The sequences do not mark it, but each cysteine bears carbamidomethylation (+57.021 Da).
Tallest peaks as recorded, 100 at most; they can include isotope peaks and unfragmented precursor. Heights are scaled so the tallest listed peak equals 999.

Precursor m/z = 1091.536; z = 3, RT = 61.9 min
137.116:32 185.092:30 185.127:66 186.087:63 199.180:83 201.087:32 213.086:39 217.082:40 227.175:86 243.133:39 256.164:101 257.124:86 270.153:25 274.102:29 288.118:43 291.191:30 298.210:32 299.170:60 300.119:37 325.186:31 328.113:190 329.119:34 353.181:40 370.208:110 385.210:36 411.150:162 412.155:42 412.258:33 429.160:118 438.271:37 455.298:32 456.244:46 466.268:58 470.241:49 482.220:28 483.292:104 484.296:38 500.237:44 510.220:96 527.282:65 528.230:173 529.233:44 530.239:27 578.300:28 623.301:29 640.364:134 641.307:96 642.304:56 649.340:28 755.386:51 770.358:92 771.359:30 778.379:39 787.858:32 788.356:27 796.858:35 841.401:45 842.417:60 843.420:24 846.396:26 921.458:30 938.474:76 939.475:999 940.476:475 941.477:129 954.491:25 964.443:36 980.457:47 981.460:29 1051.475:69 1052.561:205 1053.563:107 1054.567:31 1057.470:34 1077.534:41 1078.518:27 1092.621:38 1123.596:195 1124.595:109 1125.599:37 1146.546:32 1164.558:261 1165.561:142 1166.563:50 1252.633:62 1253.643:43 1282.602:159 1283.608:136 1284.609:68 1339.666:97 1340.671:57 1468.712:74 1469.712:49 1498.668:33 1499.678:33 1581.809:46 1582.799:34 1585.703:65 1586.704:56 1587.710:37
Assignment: SPGK[Label:13C(6)15N(2)]AEAESDALPDDTVIESEALPSDIAAEAR[Label:13C(6)15N(4)], probability 0.99
Modified residues: a heavy SILAC label on K4 and a heavy SILAC label on R32; Formula: C124[13C]12H220N30[15N]6O56; Calculated mass: 3271.5699 Da; Share of listed intensity explained: 66%; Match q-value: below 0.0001; Protein's organism: Homo sapiens; Measured neutral mass: 3271.586 Da
Ions assigned: 939.475: y9, 940.476: y9+i, 1164.558: b12, 1052.561: y10, 1123.596: y11, 328.113: int(PDD), 528.230: int(PDDTV), 1165.561: b12+i, 640.364: y6, 941.477: y9+2i, 429.160: int(PDDT), 1124.595: y11+i, 1053.563: y10+i, 256.164: y2, 1339.666: y13, 1468.712: y14, 1051.475: b11, 185.127: y1, 527.282: y5, 1252.633: y12, 842.417: y8, 1340.671: y13+i, 755.386: y7, 1166.563: b12+2i, 1469.712: y14+i, 470.241: y9^2, 456.244: y4, 1581.809: y15, 529.233: int(PDDTV)+i, 288.118: int(AES), 1253.643: y12+i, 217.082: int(ES), 243.133: int(IE), 778.379: b8, 213.086: int(PD), 300.119: int(PSD), 1125.599: y11+2i, 385.210: y3, 796.858: b16^2, 1582.799: y15+i, 329.119: int(PDD)+i, 1146.546: b12-H2O, 201.087: int(AE), 787.858: b16-H2O^2, 1054.567: y10+2i, 921.458: y9-H2O, 291.191: int(PGK[Label:13C(6)15N(2)]), 185.092: b2, 274.102: int(SDA), 578.300: b6, 649.340: b7, 530.239: int(PDDTV)+2i, 788.356: b16-H2O^2+i, 846.396: b17^2, 843.420: y8+i

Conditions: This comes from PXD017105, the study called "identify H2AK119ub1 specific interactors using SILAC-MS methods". The biological material was derived from Homo sapiens. Sample details: strain: HEK293T; material: nuclear extract pull-down; extract: mononucleosome pull-down, in-gel digest; bait: H2AK119ub1 mononucleosome and unmodified H2A mononucleosome mixed. Protease for the digest: trypsin. The mass spectrometer used was Q Exactive, with HCD as the fragmentation method.